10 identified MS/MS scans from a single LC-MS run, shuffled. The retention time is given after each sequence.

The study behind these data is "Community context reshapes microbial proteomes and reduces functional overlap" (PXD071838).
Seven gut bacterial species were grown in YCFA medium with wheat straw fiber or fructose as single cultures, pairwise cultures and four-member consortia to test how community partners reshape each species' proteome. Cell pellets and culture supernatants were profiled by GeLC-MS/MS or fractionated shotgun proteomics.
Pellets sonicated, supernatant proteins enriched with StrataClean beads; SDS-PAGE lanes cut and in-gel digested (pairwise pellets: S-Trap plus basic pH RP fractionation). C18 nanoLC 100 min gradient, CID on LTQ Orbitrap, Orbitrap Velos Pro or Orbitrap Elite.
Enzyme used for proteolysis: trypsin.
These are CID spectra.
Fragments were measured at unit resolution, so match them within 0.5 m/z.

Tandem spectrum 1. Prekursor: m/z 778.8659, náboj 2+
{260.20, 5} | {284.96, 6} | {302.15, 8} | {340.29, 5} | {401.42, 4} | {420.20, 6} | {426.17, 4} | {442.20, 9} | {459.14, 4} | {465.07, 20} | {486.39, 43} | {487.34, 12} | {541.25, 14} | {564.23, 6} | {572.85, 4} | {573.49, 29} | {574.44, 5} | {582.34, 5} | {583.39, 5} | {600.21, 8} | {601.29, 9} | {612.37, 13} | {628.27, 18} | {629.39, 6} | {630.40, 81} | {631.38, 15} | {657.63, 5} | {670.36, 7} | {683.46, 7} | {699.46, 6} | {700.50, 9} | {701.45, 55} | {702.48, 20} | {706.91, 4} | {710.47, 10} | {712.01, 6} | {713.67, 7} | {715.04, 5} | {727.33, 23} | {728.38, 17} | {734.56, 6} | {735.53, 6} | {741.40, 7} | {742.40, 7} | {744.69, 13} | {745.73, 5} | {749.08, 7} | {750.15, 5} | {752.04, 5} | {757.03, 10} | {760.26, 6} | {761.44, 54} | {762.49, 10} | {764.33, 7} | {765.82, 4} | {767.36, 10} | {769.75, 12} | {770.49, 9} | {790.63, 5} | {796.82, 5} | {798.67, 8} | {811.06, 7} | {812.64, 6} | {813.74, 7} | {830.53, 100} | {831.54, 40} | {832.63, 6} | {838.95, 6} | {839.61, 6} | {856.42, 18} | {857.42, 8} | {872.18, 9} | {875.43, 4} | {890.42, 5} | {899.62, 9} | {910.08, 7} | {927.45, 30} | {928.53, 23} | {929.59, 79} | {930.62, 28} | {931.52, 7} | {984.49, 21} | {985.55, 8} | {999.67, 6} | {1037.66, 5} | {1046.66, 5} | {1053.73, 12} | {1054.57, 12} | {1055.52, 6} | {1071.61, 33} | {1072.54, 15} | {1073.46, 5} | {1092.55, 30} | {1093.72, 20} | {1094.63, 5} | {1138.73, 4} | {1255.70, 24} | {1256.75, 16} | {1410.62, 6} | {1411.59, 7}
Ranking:
1. WDYYVEAGSPELK (confident, 99%)
Annotation:
260.20 → y2
302.15 → b2
486.39 → y4
487.34 → y4 isotope
573.49 → y5
574.44 → y5 isotope
600.21 → a4
612.37 → y6-H2O
628.27 → b4
629.39 → b4 isotope
630.40 → y6
631.38 → y6 isotope
683.46 → y7-H2O
699.46 → a5
701.45 → y7
702.48 → y7 isotope
727.33 → b5
769.75 → parent-H2O++
830.53 → y8
831.54 → y8 isotope
856.42 → b6
857.42 → b6 isotope
927.45 → b7
929.59 → y9
930.62 → y9 isotope
984.49 → b8
985.55 → b8 isotope
1071.61 → b9
1072.54 → b9 isotope
1092.55 → y10
1093.72 → y10 isotope
1255.70 → y11
1256.75 → y11 isotope
1410.62 → b12
1411.59 → b12 isotope
Eluted at 56.4 min

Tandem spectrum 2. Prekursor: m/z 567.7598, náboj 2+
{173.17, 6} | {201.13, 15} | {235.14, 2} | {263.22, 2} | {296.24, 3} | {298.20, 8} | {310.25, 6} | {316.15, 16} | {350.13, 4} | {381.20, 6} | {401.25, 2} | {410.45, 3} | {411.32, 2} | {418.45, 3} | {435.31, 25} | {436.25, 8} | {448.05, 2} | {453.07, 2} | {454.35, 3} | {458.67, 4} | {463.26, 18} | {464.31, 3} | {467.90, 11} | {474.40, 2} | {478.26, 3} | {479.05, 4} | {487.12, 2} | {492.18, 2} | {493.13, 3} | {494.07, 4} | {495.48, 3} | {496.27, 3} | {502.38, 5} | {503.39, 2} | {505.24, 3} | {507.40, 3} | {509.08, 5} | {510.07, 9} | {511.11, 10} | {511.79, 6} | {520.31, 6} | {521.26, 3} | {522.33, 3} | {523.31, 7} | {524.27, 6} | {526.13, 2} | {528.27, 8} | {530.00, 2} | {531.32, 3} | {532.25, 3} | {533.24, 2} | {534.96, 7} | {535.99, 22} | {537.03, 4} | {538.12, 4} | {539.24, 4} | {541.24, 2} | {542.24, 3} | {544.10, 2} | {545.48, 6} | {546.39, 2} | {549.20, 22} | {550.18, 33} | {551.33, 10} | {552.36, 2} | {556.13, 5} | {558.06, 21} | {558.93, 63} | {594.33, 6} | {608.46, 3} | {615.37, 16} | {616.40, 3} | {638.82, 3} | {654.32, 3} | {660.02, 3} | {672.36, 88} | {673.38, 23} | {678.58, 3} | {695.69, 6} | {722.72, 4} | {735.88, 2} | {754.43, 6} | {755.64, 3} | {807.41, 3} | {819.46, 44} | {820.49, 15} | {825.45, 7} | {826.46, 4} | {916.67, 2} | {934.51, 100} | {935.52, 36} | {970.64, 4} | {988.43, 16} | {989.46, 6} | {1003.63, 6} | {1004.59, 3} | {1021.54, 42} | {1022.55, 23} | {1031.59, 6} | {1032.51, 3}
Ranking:
1. ISDFGSM[Oxidation]AYK (confident, 99%)
Annotation:
173.17 → a2
201.13 → b2
298.20 → b3-H2O
310.25 → y2
316.15 → b3
381.20 → y3
435.31 → a4
463.26 → b4
464.31 → b4 isotope
467.90 → y8++
520.31 → b5
521.26 → b5 isotope
528.27 → y4
558.93 → parent-H2O++
615.37 → y5
616.40 → y5 isotope
654.32 → y6-H2O
672.36 → y6
673.38 → y6 isotope
754.43 → b7
807.41 → b8-H2O
819.46 → y7
820.49 → y7 isotope
825.45 → b8
826.46 → b8 isotope
934.51 → y8
935.52 → y8 isotope
988.43 → b9
989.46 → b9 isotope
1021.54 → y9
1022.55 → y9 isotope
Eluted at 32.9 min

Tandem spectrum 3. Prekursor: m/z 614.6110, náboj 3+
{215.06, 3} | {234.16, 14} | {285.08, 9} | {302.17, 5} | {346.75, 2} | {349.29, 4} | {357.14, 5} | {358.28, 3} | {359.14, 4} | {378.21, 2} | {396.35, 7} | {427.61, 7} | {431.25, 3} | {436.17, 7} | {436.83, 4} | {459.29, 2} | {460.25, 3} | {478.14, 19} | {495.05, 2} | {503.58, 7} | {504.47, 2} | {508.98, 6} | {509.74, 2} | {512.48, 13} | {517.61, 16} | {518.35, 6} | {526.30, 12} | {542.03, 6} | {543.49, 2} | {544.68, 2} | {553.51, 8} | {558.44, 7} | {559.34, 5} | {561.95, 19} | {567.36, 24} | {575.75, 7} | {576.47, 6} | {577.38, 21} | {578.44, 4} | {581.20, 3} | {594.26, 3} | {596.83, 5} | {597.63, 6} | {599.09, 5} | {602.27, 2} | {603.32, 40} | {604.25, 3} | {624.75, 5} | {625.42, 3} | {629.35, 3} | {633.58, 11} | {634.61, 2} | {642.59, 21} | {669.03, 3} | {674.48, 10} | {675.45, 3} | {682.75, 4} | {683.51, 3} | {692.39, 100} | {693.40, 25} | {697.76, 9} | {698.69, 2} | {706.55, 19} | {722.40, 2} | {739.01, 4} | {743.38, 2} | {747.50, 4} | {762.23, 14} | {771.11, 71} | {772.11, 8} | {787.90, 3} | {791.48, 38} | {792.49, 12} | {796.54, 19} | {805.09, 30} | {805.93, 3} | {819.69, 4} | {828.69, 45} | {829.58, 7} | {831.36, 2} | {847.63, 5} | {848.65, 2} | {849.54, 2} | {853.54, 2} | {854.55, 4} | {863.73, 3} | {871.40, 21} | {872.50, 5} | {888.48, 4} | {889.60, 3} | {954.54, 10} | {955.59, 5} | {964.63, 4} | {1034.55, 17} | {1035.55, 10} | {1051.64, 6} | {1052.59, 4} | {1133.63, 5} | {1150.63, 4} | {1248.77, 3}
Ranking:
1. WDEQSNKYVDVEDSK (confident, 99%)
Annotation:
234.16 → y2
302.17 → b2
349.29 → y3
396.35 → y7++
431.25 → b3
460.25 → y4-H2O
478.14 → y4 or y8++
526.30 → b8++
542.03 → y9++
577.38 → y5
578.44 → y5 isotope
633.58 → b10++ or y11-H2O++
642.59 → y11++
692.39 → y6
693.40 → y6 isotope
706.55 → y12++
743.38 → b6-NH3
747.50 → b12++
771.11 → y13++
791.48 → y7
792.49 → y7 isotope
805.09 → b13++
828.69 → y14++
871.40 → b7-NH3
872.50 → b7-NH3 isotope
888.48 → b7
889.60 → b7 isotope
954.54 → y8
955.59 → y8 isotope
1034.55 → b8-NH3
1035.55 → b8-NH3 isotope
1051.64 → b8
1052.59 → b8 isotope
1150.63 → b9
Eluted at 38.6 min

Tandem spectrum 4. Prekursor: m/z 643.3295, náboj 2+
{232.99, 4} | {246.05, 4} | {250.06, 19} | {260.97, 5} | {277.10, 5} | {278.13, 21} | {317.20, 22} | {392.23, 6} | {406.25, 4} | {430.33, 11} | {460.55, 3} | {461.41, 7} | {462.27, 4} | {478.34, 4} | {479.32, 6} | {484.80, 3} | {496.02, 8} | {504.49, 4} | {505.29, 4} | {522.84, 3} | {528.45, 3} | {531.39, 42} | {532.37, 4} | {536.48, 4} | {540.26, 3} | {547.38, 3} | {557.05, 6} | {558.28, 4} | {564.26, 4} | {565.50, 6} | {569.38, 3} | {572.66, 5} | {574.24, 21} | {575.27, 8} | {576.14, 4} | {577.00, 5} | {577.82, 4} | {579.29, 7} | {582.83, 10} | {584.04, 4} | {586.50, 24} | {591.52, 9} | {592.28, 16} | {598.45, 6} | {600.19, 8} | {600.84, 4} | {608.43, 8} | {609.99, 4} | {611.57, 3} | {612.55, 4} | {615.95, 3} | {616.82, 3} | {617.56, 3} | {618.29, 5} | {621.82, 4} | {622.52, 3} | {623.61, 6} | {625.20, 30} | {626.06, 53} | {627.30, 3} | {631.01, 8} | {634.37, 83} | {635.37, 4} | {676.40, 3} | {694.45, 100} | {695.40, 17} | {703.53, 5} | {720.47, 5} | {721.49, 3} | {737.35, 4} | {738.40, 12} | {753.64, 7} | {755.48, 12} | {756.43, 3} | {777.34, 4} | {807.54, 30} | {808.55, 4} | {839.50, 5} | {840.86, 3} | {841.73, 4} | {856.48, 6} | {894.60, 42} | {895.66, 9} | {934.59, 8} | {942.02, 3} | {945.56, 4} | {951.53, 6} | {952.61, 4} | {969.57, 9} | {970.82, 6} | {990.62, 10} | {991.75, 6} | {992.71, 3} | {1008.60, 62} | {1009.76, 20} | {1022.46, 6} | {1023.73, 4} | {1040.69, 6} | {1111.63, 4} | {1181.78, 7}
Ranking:
1. NYNSLYTIAAR (confident, 99%)
Annotation:
250.06 → a2
278.13 → b2
317.20 → y3
392.23 → b3
430.33 → y4
479.32 → b4
496.02 → y9-H2O++
531.39 → y5
532.37 → y5 isotope
574.24 → b5-H2O
586.50 → y10++
592.28 → b5
634.37 → parent-H2O++
676.40 → y6-H2O
694.45 → y6
695.40 → y6 isotope
737.35 → b6-H2O
738.40 → b6-NH3
755.48 → b6
756.43 → b6 isotope
807.54 → y7
808.55 → y7 isotope
839.50 → b7-NH3
856.48 → b7
894.60 → y8
895.66 → y8 isotope
951.53 → b8-H2O
952.61 → b8-H2O isotope
969.57 → b8
990.62 → y9-H2O
991.75 → y9-H2O isotope
1008.60 → y9
1009.76 → y9 isotope
1022.46 → b9-H2O
1040.69 → b9
1111.63 → b10
Eluted at 45.2 min

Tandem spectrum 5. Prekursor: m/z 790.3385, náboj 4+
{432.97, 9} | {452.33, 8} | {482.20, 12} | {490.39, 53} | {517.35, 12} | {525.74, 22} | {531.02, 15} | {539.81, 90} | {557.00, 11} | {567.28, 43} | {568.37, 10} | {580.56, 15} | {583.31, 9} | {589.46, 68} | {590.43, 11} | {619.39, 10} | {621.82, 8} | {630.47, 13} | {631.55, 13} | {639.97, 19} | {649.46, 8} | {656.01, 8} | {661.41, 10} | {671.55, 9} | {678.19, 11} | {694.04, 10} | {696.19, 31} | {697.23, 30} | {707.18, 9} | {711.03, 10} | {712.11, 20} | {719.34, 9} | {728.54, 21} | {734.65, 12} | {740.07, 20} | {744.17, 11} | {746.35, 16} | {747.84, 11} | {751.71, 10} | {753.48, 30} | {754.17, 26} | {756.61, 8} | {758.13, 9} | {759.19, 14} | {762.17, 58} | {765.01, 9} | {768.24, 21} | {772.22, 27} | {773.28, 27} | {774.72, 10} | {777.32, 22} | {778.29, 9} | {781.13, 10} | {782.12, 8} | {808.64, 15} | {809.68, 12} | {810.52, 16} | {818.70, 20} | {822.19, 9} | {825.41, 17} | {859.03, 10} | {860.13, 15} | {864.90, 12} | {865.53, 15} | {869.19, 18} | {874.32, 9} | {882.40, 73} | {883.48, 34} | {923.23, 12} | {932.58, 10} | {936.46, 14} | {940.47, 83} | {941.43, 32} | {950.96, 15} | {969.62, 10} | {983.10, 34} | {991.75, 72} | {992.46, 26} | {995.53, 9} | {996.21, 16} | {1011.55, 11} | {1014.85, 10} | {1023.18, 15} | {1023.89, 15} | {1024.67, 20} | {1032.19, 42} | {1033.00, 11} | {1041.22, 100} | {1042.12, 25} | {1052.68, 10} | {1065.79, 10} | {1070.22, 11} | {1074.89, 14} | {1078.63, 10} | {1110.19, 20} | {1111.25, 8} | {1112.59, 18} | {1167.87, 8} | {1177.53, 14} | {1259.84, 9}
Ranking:
1. VDHTDAENPVVTDEITYM[Oxidation]TADEEDNYR (confident, 99%)
Annotation:
452.33 → y3
490.39 → b9++
539.81 → b10++
567.28 → y4
589.46 → b11++
639.97 → b12++
696.19 → y5
762.17 → b14++
768.24 → b7
818.70 → b15++ or y13++
825.41 → y6
869.19 → b16++
882.40 → b8
940.47 → y7
941.43 → y7 isotope
991.75 → y16++
1011.55 → y8
1041.22 → y17++
1078.63 → b10
1110.19 → b20++
1112.59 → y9
1167.87 → b21++
1177.53 → b11
Eluted at 54.3 min

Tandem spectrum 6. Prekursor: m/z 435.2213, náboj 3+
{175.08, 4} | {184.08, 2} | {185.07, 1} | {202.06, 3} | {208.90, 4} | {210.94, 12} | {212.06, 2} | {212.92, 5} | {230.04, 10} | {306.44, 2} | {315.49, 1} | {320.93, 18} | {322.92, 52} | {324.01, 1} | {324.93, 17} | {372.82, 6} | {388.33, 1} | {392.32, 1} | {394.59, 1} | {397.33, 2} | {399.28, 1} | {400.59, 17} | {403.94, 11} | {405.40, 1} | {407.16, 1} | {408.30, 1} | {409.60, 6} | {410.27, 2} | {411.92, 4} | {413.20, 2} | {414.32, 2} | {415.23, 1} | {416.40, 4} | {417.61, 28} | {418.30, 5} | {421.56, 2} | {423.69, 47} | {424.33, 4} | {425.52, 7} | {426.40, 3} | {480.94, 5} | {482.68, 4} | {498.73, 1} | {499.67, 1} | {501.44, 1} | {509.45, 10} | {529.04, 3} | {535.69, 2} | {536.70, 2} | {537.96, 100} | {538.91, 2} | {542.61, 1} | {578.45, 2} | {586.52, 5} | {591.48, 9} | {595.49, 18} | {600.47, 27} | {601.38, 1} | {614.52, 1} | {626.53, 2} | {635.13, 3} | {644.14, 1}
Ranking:
1. NDGGTDDQIKLK (confident, 99%)
Annotation:
202.06 → a2
230.04 → b2
320.93 → y8+++
372.82 → y6++
480.94 → y8++
509.45 → y9++
537.96 → y10++
595.49 → y11++
Eluted at 25.9 min

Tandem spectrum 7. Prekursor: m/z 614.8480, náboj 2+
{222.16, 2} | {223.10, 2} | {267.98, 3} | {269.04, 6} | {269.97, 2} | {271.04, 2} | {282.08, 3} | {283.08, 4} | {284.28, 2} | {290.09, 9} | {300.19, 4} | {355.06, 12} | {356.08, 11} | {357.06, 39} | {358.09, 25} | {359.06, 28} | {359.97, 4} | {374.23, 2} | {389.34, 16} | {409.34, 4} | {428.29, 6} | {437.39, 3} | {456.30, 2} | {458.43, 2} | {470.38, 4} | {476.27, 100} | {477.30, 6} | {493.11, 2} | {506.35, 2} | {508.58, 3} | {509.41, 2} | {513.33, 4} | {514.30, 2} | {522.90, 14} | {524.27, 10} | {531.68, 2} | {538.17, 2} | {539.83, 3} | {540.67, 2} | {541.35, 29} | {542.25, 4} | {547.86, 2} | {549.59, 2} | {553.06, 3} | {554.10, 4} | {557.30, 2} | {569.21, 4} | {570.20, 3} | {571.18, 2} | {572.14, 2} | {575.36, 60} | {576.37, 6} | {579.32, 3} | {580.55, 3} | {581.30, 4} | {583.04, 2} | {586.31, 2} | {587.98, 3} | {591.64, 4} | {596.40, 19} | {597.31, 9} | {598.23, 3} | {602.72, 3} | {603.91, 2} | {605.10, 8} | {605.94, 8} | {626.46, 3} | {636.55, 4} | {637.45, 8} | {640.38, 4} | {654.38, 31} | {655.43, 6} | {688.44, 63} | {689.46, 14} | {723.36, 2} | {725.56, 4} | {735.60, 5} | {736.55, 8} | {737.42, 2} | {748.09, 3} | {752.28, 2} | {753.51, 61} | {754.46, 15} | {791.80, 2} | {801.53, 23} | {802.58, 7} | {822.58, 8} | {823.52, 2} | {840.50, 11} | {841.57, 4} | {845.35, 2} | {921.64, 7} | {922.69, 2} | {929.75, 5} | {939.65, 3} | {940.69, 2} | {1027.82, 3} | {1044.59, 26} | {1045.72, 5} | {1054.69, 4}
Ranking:
1. ALDQLLVSVDR (confident, 99%)
Annotation:
290.09 → y2
300.19 → b3
389.34 → y3
428.29 → b4
476.27 → y4
477.30 → y4 isotope
522.90 → y9++
524.27 → b5-NH3
541.35 → b5
542.25 → b5 isotope
557.30 → y5-H2O
575.36 → y5
576.37 → y5 isotope
626.46 → a6
637.45 → b6-NH3
654.38 → b6
655.43 → b6 isotope
688.44 → y6
689.46 → y6 isotope
736.55 → b7-NH3
737.42 → b7-NH3 isotope
753.51 → b7
754.46 → b7 isotope
801.53 → y7
802.58 → y7 isotope
822.58 → b8-H2O
840.50 → b8
841.57 → b8 isotope
921.64 → b9-H2O
939.65 → b9
940.69 → b9 isotope
1044.59 → y9
1045.72 → y9 isotope
1054.69 → b10
Eluted at 63.2 min

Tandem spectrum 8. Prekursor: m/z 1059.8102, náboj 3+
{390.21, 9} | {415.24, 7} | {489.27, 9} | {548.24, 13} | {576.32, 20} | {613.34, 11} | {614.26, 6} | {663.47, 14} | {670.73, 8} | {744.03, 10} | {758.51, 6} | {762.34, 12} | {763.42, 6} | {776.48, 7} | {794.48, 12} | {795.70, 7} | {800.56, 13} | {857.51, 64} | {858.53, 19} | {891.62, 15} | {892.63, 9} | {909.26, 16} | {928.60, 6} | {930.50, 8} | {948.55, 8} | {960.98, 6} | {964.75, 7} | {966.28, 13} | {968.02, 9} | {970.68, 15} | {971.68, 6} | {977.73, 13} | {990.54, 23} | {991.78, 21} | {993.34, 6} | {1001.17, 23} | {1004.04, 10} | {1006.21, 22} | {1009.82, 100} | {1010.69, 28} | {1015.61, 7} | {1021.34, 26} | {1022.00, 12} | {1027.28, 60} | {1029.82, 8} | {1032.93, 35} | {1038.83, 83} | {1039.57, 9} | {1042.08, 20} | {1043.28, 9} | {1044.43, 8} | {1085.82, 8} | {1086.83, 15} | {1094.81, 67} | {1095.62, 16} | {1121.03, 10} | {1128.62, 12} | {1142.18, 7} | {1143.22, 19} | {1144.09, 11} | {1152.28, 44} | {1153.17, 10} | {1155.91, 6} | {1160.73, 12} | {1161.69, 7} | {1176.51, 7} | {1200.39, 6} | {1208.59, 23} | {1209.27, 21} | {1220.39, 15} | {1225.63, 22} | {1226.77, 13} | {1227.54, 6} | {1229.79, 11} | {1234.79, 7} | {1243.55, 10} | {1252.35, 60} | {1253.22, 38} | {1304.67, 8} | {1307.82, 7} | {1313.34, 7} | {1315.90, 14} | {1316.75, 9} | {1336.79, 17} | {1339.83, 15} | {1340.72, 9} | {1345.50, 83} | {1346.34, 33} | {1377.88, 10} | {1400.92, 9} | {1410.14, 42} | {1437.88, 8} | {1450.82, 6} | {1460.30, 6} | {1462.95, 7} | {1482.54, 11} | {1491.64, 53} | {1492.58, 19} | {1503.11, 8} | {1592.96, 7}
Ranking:
1. VPYEWSLDGISNTQTM[Oxidation]NPASLGHDDEER (confident, 99%)
Annotation:
415.24 → y3-H2O
489.27 → b4
548.24 → y4
613.34 → y11++
663.47 → y5
744.03 → y13++
762.34 → b6
763.42 → b6 isotope
794.48 → y14++
800.56 → y6
857.51 → y7
909.26 → y16++
966.28 → y17++
968.02 → b17-H2O++
970.68 → y8
971.68 → y8 isotope
990.54 → b8
1009.82 → y18++
1027.28 → y27+++
1039.57 → y9-H2O
1094.81 → y20++
1128.62 → y10
1152.28 → y21++
1160.73 → b10
1161.69 → b10 isotope
1208.59 → y22++ or y11-NH3
1225.63 → y11
1226.77 → y11 isotope
1252.35 → y23++
1315.90 → b24++
1339.83 → y12
1340.72 → y12 isotope
1345.50 → y24++
1437.88 → b26++
1462.95 → b13
1491.64 → y26++
Eluted at 63.5 min

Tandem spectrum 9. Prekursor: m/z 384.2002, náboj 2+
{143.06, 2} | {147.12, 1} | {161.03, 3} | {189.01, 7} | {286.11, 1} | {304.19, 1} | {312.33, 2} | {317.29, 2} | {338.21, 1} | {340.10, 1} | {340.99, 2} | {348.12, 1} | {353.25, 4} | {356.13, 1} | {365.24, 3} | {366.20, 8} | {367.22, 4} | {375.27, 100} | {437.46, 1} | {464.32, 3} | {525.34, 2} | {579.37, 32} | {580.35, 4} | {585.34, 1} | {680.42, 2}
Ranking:
1. STDFGLK (confident, 99%)
Annotation:
147.12 → y1
161.03 → a2
189.01 → b2
317.29 → y3
375.27 → parent-H2O++
464.32 → y4
579.37 → y5
580.35 → y5 isotope
680.42 → y6
Eluted at 32.8 min

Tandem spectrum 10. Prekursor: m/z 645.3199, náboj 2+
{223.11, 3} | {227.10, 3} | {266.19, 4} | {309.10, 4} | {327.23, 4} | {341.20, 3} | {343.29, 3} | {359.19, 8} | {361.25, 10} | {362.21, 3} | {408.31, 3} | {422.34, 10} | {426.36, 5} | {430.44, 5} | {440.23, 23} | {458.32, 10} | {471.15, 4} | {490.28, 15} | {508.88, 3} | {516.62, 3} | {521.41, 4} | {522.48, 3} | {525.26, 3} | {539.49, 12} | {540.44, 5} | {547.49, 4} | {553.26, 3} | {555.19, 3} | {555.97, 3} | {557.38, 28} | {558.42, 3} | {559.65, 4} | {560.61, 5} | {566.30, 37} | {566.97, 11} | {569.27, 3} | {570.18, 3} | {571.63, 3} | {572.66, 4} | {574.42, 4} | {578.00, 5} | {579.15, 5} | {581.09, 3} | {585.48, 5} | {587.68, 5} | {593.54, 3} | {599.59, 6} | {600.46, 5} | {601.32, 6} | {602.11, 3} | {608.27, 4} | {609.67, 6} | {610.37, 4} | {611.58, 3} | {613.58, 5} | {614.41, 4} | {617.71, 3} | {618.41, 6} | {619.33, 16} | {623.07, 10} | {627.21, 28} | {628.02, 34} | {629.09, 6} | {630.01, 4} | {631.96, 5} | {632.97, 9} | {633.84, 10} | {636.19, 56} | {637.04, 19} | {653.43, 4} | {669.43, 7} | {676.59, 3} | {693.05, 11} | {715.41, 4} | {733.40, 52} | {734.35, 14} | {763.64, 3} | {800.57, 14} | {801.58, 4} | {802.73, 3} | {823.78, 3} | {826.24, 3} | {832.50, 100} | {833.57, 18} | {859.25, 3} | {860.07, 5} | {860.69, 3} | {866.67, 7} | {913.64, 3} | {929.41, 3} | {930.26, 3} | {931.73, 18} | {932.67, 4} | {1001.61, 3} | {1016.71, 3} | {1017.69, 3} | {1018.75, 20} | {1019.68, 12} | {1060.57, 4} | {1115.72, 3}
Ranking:
1. SALSVVNEEGER (confident, 99%)
Annotation:
341.20 → b4-H2O
343.29 → y3-H2O
359.19 → b4
361.25 → y3
362.21 → y3 isotope
440.23 → b5-H2O
458.32 → b5
490.28 → y4
539.49 → b6-H2O
540.44 → b6-H2O isotope
557.38 → b6
558.42 → b6 isotope
566.30 → y10++
601.32 → y5-H2O
619.33 → y5
636.19 → parent-H2O++
653.43 → b7-H2O
715.41 → y6-H2O
733.40 → y6
734.35 → y6 isotope
800.57 → b8
801.58 → b8 isotope
832.50 → y7
833.57 → y7 isotope
1018.75 → y9
1019.68 → y9 isotope
1115.72 → b11
Eluted at 34.7 min